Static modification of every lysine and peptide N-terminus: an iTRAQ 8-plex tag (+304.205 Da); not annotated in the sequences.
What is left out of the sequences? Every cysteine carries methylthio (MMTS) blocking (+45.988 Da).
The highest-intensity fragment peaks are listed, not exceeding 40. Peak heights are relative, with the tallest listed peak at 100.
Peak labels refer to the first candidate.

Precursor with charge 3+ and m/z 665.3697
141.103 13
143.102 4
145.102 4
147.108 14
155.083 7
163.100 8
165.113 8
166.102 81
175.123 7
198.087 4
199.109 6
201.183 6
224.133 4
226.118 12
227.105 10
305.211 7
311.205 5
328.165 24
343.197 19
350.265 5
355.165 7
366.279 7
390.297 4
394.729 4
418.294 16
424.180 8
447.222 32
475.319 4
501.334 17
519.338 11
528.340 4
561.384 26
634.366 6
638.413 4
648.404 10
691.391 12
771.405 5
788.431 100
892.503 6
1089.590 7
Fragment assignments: y5 (634.366), y6 (691.391), y7 (788.431), y7++ (394.729), b1 (418.294), b2 (519.338), b5 (892.503), y7-NH3 (771.405), b2-H2O (501.334), b3-H2O (648.404), b7-H2O (1089.590), a1 (390.297), a3 (638.413), internal PGA (226.118), tag ion (305.211)
Peptide call: LTFPEQSVPGALQFR [very likely]
Elemental formula: C85[13C]7H144N23[15N]O25
Precursor mass error: -3.4 ppm
Intensity explained: 41%
Bond coverage: 6 of 14
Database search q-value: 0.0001
Source protein: 2'-5'-oligoadenylate synthase 3 (OAS3, Q9Y6K5)
Position in protein: 118-132
Observed mass: 1993.087 Da
Residues whose order the peaks leave open: F3-E5, Q6-V8, A11-R15

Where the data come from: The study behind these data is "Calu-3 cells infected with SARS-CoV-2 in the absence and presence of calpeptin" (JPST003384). The sample was prepared from Homo sapiens. The study examines how the proteome of the human lung adenocarcinoma cell line Calu-3 changes on SARS-CoV-2 infection. Infection was done with and without calpeptin, a cysteine protease inhibitor that acts on the viral protease Mpro and on host cathepsin L and calpain. Each sample was fractionated, apparently by cation exchange, and the fractions were analysed by LC-MS/MS. Sample details: strain: Calu-3; material: cells. The digesting enzyme was trypsin. Measured on TripleTOF 5600.